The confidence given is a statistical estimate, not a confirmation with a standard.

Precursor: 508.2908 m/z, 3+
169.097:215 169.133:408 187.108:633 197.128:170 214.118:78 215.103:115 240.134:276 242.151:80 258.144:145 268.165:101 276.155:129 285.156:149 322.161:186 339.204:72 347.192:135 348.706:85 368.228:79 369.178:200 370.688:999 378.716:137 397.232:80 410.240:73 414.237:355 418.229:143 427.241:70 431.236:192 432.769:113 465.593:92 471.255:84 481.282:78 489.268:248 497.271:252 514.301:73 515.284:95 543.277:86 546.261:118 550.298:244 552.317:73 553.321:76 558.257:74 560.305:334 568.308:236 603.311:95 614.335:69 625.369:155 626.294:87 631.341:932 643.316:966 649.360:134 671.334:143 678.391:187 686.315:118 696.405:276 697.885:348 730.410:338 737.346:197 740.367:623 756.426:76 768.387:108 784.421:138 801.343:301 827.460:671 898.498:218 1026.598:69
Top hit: unassigned
Neutral mass: 1521.851 Da

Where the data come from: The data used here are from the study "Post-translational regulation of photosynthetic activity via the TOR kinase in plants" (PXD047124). The sample was taken from Nicotiana benthamiana. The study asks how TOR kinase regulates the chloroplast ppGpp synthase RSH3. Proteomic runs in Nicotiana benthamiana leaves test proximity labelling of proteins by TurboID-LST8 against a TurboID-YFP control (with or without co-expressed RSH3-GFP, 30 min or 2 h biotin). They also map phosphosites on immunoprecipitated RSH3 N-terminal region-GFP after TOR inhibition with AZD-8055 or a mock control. Conditions of this sample: material: leaf; treatment: AZD-8055 (TOR inhibitor); dose: 10 µM. Proteins were proteolysed with trypsin. Instrument: Q Exactive (fragmentation by HCD).